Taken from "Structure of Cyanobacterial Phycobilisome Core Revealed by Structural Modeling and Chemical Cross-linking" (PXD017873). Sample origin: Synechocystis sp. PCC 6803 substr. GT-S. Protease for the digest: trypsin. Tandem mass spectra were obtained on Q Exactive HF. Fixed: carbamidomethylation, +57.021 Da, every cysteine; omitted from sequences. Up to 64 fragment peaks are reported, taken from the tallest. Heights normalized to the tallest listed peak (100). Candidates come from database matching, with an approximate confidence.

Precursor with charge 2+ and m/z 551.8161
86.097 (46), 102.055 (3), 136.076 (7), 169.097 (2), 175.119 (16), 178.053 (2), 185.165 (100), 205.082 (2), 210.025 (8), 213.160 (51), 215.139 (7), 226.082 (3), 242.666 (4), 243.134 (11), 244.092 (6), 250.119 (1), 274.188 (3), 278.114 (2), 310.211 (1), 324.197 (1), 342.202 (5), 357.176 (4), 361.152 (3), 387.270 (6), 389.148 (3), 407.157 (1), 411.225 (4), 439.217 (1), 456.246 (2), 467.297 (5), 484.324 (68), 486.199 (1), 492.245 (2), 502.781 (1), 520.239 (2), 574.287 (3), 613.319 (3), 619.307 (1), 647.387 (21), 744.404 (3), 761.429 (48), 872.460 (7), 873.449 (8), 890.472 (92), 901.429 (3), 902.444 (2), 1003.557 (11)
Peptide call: VLENYPLVR
Reliability: 0.99
Elemental formula: C51H83N13O14 | Calculated mass: 1101.6182 Da | Precursor mass error: -0.5 ppm | Intensity explained: 94% | Backbone bonds with an ion: 8 of 8 | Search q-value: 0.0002 | Protein match: Ferredoxin--NADP reductase (petH, Q55318) | Protein's organism: Synechocystis sp. | Precursor neutral mass: 1101.618 Da
Fragment matches:
86.097 46 imm L/I
102.055 3 imm E
136.076 7 imm Y
169.097 2 unassigned
175.119 16 y1
178.053 2 unassigned
185.165 100 a2
205.082 2 unassigned
210.025 8 unassigned
213.160 51 b2
215.139 7 internal LE-CO
226.082 3 internal EN-H2O
242.666 4 y4²⁺
243.134 11 internal LE
244.092 6 internal EN
250.119 1 internal NY-CO
274.188 3 y2
278.114 2 internal NY
310.211 1 internal PLV
324.197 1 y5²⁺
342.202 5 b3
357.176 4 internal LEN
361.152 3 unassigned
387.270 6 y3
389.148 3 internal ENY-H2O
407.157 1 internal ENY
411.225 4 unassigned
439.217 1 b4-NH3
456.246 2 b4
467.297 5 y4-NH3
484.324 68 y4
486.199 1 unassigned
492.245 2 unassigned
502.781 1 unassigned
520.239 2 internal LENY
574.287 3 unassigned
613.319 3 unassigned
619.307 1 b5
647.387 21 y5
744.404 3 y6-NH3
761.429 48 y6
872.460 7 y7-H2O
873.449 8 y7-NH3
890.472 92 y7
901.429 3 unassigned
902.444 2 unassigned
1003.557 11 y8